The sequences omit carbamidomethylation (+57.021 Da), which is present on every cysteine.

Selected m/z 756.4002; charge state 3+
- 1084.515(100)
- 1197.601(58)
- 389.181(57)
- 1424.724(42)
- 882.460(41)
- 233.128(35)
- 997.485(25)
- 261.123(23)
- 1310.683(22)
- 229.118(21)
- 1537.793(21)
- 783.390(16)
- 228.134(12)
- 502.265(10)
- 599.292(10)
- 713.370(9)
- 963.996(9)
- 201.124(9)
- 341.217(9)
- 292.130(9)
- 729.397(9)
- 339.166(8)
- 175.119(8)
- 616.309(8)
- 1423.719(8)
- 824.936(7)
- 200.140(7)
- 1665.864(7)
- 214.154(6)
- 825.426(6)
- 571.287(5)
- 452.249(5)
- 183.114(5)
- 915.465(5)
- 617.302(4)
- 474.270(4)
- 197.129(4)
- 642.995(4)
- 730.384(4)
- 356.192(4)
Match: LDIPYQINLLSDVD(-h2o)HGFAVR
Conf.: 80%
Neutral mass: 2266.179 Da
Interpreted peaks: 175.12 y1 | 783.39 y7 | 882.46 y8 | 997.49 y9 | 1084.52 y10 | 1197.60 y11 | 1310.68 y12 | 1424.72 y13 | 1665.86 y15 | 229.12 b2 | 730.38 b6 | 201.12 a2 | 200.14 IN-CO internal | 228.13 IN internal | 233.13 PY-CO internal | 261.12 PY internal | 292.13 YQ internal | 341.22 INL internal | 356.19 QIN internal | 389.18 PYQ internal | 502.27 IPYQ internal | 616.31 PYQIN internal | 729.40 PYQINL internal

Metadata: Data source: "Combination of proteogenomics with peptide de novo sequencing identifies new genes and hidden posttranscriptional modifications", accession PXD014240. Derived from Sordaria macrospora. Sample details: strain: R19027 (wild type); genotype: wild type; genome: PRJNA391581; material: mycelium; time: 7 days; medium: BMM liquid medium; method: trypsin digestion, pH 8. The protein sample was treated with trypsin for digestion.